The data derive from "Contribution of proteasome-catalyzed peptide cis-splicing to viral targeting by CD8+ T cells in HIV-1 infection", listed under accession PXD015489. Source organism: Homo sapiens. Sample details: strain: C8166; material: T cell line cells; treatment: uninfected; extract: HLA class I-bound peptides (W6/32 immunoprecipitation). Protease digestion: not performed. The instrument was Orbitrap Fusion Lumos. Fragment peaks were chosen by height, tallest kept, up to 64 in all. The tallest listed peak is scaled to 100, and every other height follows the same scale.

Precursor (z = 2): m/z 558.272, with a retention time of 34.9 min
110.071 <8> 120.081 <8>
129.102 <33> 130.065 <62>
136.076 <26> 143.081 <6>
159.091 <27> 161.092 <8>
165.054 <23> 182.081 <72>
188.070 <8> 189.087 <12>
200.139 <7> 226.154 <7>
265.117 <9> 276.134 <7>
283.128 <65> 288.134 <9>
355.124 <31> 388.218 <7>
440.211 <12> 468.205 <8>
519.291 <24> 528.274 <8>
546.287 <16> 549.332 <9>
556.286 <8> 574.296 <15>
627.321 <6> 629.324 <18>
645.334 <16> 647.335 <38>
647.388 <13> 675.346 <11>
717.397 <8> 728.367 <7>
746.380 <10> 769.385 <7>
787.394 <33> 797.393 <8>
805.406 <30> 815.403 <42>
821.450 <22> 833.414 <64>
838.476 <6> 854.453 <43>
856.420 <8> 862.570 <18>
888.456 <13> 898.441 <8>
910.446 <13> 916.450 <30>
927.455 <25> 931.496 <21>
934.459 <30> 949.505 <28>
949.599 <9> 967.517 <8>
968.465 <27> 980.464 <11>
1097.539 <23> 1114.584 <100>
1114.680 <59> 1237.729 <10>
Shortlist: {"STAKSATWTY": "almost certain, 99%"}
Matched intensity: 37% | Backbone bonds with an ion: 7 of 9 | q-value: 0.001 | Measured neutral mass: 1114.529 Da
Fragment annotation: y1 = 182.081; y2 = 283.128; y7 = 856.420; y8 = 927.455; b2 = 189.087; b4 = 388.218; b6 = 546.287; b7 = 647.335; b8 = 833.414; b9 = 934.459; y2-H2O = 265.117; b6-H2O = 528.274; b7-H2O = 629.324; b8-H2O = 815.403; b9-H2O = 916.450; a2 = 161.092; imm(Y) = 136.076; imm(W) = 159.091